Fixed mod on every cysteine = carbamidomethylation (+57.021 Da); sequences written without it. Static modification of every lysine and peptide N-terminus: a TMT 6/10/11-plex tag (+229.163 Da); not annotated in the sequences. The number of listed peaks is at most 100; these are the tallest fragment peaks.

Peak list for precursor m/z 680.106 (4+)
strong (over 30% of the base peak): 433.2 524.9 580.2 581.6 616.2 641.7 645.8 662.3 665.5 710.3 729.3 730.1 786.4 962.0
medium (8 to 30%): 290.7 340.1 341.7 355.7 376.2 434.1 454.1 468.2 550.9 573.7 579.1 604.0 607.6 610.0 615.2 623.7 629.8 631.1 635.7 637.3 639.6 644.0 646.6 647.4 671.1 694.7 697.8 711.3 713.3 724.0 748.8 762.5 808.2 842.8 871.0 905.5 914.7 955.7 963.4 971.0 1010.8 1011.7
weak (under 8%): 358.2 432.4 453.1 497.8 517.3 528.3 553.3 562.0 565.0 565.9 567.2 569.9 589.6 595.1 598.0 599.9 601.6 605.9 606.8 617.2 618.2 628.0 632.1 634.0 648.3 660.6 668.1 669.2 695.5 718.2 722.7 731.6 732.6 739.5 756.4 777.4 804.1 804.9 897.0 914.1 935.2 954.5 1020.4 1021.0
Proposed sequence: NAIS(+79.97)LPQLNQATYDSLVM(+15.99)GK (very high)
Chemical formula: C110[13C]8H196N27[15N]2O39PS; Monoisotopic mass: 2716.3913 Da; Explained intensity: 39%; Backbone bonds with an ion: 13 of 19; From protein: Cdc42 effector protein 1 (Cdc42ep1, Q91W92); Position in protein: 118-137; Taxon: Mus musculus; Order not shown by the fragments: N1-I3, S4-L5, T12-S15
Peaks accounted for:
290.7 y3^2
340.1 y4^2
376.2 y1
433.2 y2
434.1 y2 iso1
528.3 b3
580.2 y3
629.8 y9^2
645.8 b10-H3PO4^2
665.5 y10^2
710.3 b5-H3PO4
711.3 b5-H3PO4 iso1
729.3 y11^2
730.1 b11^2
786.4 y12^2
808.2 b5
842.8 y13^2
871.0 b14-H3PO4^2
905.5 b6
914.7 b15-H3PO4^2
955.7 y15^2
963.4 b15^2
971.0 b16-H3PO4^2

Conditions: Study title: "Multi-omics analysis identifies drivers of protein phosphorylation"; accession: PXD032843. The specimen is from Mus musculus. Conditions of this sample: strain: Collaborative Cross strains (mixed in multiplex); material: liver; treatment: fasted 6 hours; extract: Fe-NTA phosphopeptide enrichment; multiplexed samples: male and female mice of 58 Collaborative Cross strains plus pooled reference. Digested with trypsin. The data were collected using CID fragmentation. Fragment masses are of low resolution, good to about 0.5 m/z.